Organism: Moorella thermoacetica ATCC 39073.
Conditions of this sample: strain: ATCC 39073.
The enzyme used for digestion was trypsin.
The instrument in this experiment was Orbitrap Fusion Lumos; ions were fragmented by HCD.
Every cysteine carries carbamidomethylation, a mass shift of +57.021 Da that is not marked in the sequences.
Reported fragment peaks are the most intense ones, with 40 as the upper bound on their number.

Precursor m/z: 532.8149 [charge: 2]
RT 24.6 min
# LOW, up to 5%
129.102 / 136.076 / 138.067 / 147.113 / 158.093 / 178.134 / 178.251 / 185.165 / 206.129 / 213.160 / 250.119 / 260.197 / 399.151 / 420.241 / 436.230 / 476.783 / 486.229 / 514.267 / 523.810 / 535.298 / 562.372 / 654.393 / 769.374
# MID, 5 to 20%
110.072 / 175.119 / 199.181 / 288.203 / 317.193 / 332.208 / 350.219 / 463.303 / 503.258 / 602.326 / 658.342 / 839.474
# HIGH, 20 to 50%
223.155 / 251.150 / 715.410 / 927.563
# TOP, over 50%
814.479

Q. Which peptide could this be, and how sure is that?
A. HLVLVGEAAR
Est. probability: 99%
Other candidates: none found

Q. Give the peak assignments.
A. y_8 at 814.479 | b_2 at 251.150 | a_2 at 223.155 | y_7 at 715.410 | y_9 at 927.563 | b_3-H2O at 332.208 | H immonium at 110.072 | y_6 at 602.326 | y_5 at 503.258 | b_3 at 350.219 | y_1 at 175.119 | b_4 at 463.303 | y_3 at 317.193 | prec-H2O^2+ at 523.810 | int LV at 213.160 | b_5 at 562.372 | int LV-CO at 185.165 | y_5-NH3 at 486.229 | y_1-NH3 at 158.093

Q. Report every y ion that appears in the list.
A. y1, y3, y5, y6, y7, y8 and y9.